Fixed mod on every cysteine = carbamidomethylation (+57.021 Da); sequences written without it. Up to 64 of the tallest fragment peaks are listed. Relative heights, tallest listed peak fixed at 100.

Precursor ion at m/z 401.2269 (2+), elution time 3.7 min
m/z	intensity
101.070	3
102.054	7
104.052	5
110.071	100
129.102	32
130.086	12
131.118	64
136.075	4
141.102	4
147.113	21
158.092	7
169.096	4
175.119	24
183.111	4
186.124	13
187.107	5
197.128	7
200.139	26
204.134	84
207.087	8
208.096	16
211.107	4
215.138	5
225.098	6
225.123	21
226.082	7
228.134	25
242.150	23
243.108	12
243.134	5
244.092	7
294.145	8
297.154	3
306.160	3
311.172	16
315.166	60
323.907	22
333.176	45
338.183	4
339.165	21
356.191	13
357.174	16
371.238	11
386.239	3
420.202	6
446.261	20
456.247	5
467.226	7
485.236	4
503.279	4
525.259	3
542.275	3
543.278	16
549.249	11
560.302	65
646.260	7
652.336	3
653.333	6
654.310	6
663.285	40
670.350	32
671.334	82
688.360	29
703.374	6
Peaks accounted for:
147.113	y1 +K
204.134	y2 +G
333.176	y3 +E
446.261	y4 +L
560.302	y5 +N
688.360	y6 +Q
242.150	b2 +LQ
356.191	b3 +N
129.102	y1-H2O
130.086	y1-NH3
186.124	y2-H2O
187.107	y2-NH3
315.166	y3-H2O
543.278	y5-NH3
670.350	y6-H2O
671.334	y6-NH3
225.123	b2-NH3
338.183	b3-H2O
339.165	b3-NH3
200.139	internal NL-CO
215.138	internal LE-CO
228.134	internal NL
243.108	internal QN
243.134	internal LE
357.174	internal NLE
485.236	internal QNLE
101.070	imm Q
102.054	imm E
First choice: LQNLEGK - 0.99
Theoretical neutral mass: 800.4392 Da
Intensity explained: 61%
Observed mass: 800.439 Da

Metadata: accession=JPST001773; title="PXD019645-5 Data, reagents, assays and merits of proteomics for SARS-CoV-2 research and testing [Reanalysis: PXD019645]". Proteolytic enzyme: trypsin. Recorded on Orbitrap Fusion Lumos.